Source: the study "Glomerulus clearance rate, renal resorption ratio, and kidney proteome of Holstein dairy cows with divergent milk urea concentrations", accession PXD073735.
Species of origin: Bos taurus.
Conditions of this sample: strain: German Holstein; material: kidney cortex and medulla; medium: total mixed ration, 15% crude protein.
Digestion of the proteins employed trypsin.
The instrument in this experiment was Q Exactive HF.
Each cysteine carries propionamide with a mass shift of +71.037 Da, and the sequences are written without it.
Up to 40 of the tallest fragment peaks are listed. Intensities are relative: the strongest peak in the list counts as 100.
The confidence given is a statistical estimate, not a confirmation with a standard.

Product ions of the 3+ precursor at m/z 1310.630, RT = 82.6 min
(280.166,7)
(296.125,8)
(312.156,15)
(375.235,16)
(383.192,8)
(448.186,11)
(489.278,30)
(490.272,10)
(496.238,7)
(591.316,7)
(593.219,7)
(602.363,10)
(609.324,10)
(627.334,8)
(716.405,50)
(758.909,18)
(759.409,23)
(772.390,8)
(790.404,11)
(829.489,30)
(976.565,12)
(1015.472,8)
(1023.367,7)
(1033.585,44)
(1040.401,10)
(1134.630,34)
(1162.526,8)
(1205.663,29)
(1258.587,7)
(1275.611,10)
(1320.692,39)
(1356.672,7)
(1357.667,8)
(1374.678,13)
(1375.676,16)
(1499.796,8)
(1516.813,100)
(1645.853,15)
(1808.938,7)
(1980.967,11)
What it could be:
* ESPLSLYNEELVSM[Oxidation]NVQGDYEPVDATGFININSLR [99%]
Modified residues: oxidation on M14; Calculated monoisotopic mass: 3928.8677 Da; Intensity explained: 92%; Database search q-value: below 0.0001; Protein: Argininosuccinate synthase (ASS1, P14568); Protein positions: 364-398; Protein's organism: Bos taurus; Order not shown by the fragments: E1-L6, N8-E10, S13-Q17, G18-Y20, P22-V23, S33-R35
Peaks accounted for: b3-H2O at 296.125, int(PVD) at 312.156, y3 at 375.235, int(PVDA) at 383.192, int(VSM[Oxidation]N) at 448.186, y4 at 489.278, b5-H2O at 496.238, y5 at 602.363, b6-H2O at 609.324, b6 at 627.334, y6 at 716.405, y14 2+ at 758.909, y14 2+ isotope at 759.409, b7-H2O at 772.390, b7 at 790.404, y7 at 829.489, y8 at 976.565, b9-H2O at 1015.472, y9 at 1033.585, y10 at 1134.630, b10 at 1162.526, y11 at 1205.663, b11-NH3 at 1258.587, b11 at 1275.611, y12 at 1320.692, b12-H2O at 1356.672, b12-H2O isotope at 1357.667, b12 at 1374.678, y25-H2O 2+ at 1375.676, y14-NH3 at 1499.796, y14 at 1516.813, y15 at 1645.853, y18 at 1980.967